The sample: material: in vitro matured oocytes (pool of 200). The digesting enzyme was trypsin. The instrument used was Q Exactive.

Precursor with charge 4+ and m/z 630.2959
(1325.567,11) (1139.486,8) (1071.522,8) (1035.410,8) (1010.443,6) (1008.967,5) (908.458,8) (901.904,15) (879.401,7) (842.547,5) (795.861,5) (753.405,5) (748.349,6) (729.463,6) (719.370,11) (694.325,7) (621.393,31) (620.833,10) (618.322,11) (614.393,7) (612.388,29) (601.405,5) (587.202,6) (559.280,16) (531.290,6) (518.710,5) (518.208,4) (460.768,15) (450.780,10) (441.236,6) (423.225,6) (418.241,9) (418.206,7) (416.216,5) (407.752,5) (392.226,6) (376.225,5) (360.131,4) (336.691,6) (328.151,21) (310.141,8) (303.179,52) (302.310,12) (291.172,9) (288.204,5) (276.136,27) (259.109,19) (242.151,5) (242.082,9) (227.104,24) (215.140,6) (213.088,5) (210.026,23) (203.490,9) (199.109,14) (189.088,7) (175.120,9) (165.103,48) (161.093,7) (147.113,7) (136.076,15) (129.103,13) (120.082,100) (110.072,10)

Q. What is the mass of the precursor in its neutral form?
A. Computed: 2517.154 Da. Method: (m/z − 1.00728) × 4.

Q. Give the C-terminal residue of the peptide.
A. R, that is, arginine.

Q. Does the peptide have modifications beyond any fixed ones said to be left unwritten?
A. Yes. The peptide carries the following: carbamidomethylation on C14.

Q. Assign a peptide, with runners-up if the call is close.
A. FQPETLPDHKWEMC(+57.02)TSIDQR (very strong)

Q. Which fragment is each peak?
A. 120.08 = imm. F, 303.18 = y2, 276.14 = b2, 328.15 = PET internal, 259.11 = b2-NH3, 901.90 = y14++, 618.32 = y5, 1325.57 = y10, 719.37 = y6, 110.07 = imm. H, 175.12 = y1, 310.14 = PET-H2O internal, 1139.49 = y9, 418.21 = y3, 879.40 = y7, 748.35 = y18+++, 441.24 = PETL internal, 1010.44 = y8, 531.29 = y4, 795.86 = y12++, 1008.97 = y16++